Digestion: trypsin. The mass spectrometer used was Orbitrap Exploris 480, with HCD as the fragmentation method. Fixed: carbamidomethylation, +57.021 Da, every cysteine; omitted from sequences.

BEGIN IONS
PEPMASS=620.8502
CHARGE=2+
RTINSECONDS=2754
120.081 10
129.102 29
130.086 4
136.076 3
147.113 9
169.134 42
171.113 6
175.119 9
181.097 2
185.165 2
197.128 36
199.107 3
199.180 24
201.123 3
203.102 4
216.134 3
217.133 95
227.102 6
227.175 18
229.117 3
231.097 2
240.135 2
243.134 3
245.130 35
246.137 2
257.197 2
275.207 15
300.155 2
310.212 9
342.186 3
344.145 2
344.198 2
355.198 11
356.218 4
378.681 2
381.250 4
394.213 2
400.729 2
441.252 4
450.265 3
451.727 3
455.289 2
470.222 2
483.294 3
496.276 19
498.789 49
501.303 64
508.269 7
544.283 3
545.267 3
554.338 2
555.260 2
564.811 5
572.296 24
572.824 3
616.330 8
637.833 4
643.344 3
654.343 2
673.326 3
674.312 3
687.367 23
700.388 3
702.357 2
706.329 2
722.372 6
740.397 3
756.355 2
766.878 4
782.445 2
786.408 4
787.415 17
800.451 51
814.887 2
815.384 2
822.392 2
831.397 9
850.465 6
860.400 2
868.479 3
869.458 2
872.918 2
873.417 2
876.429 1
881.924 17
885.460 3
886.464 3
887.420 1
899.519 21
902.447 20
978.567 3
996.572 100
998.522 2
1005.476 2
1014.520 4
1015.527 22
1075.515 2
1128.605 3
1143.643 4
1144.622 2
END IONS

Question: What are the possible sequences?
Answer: {"PFPVIADPEKK": 0.99}

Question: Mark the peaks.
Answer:
y1: 147.11
y2: 275.21
y4: 501.30
y5: 616.33
y6: 687.37
y7: 800.45
y7^2: 400.73
y8: 899.52
y8^2: 450.27
y9: 996.57
y9^2: 498.79
y10: 1143.64
b2: 245.13
b4: 441.25
b5: 554.34
b7: 740.40
y1-H2O: 129.10
y1-NH3: 130.09
y2-H2O: 257.20
y4-H2O: 483.29
y5-NH3^2: 300.16
y7-H2O: 782.45
y9-H2O: 978.57
a2: 217.13
int. PV-CO: 169.13
int. PV: 197.13
int. PE-CO: 199.11
int. PE: 227.10
int. PVI: 310.21
int. FPV: 344.20
int. PEK: 355.20
int. PVIA: 381.25
int. DPEK: 470.22
int. PVIAD: 496.28
immonium F: 120.08

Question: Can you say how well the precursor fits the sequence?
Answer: The theoretical value, m/z 620.8504, yields a relative error of -0.4 ppm.

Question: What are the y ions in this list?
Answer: y1, y2, y4, y5, y6, y7, y8, y9 and y10.

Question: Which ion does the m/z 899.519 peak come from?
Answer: The ion y8 accounts for m/z 899.519: the last 8 residues (VIADPEKK), charge 1+.

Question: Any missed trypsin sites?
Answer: 1 in total, after K10.